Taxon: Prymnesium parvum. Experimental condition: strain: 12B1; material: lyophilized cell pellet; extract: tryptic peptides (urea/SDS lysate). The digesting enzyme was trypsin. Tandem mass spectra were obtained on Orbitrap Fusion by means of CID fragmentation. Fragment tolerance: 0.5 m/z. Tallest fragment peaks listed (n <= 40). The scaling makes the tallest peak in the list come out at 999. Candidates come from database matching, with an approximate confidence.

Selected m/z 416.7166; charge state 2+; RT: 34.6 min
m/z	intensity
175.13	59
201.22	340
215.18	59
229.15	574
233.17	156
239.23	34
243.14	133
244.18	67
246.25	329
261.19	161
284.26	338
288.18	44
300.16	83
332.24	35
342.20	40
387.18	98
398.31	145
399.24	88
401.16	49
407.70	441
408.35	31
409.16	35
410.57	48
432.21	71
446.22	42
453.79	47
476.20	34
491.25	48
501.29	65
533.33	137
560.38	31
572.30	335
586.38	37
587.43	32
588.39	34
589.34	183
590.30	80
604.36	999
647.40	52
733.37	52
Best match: VEATWAR
Chance of being right: 0.99
Other possibilities: none close
Mods: none
Chemical formula: C37H57N11O11
Monoisotopic mass: 831.4239 Da
Intensity explained: 56%
From protein: Thioredoxin domain-containing protein (AB1Y20_006656, A0AB34J1A0)
Protein's organism: Prymnesium parvum
Precursor neutral mass: 831.419 Da
Residues whose order the peaks leave open: none
Interpreted peaks:
| m/z | ion |
|---|---|
| 604.36 | y5 |
| 229.15 | b2 |
| 407.70 | parent-18^2+ |
| 201.22 | a2 |
| 246.25 | y2 |
| 533.33 | y4 |
| 300.16 | b3 |
| 432.21 | y3 |
| 175.13 | y1 |
| 733.37 | y6 |
| 401.16 | b4 |
| 586.38 | y5-18 |